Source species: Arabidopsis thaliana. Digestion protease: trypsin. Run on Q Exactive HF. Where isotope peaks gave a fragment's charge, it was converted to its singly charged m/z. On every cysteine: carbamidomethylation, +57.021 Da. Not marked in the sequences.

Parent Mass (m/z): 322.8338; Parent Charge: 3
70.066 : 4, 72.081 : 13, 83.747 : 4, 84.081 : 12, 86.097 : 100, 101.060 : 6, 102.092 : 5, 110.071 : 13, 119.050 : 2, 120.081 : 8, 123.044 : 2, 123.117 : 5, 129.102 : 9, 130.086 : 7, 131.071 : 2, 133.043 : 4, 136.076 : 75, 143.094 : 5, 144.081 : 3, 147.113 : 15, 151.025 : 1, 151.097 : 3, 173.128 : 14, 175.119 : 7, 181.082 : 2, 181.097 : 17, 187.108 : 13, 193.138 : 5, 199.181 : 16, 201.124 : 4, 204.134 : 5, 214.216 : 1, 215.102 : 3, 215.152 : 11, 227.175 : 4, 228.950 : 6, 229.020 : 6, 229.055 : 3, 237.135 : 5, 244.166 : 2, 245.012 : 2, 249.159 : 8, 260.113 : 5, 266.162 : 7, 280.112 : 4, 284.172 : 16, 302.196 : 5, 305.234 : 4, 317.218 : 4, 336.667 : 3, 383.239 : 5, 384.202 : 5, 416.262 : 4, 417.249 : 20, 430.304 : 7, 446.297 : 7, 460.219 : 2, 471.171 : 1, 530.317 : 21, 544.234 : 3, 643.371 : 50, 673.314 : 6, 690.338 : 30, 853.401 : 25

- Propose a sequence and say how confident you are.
  LYCFVHK, confident

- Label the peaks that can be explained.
  - imm(L/I), 86.097
- imm(Y), 136.076
- y5, 690.338
- y6, 853.401
- y2, 284.172
- y1, 147.113
- imm(H), 110.071
- imm(V), 72.081
- imm(K-NH3), 84.081
- y1-H2O, 129.102
- imm(F), 120.081
- a2, 249.159
- y2-H2O, 266.162
- y1-NH3, 130.086
- y5-NH3, 673.314
- int FVH, 384.202
- y3, 383.239
- int VH, 237.135
- imm(C(cam)), 133.043
- int CFVH, 544.234
- int YCF, 471.171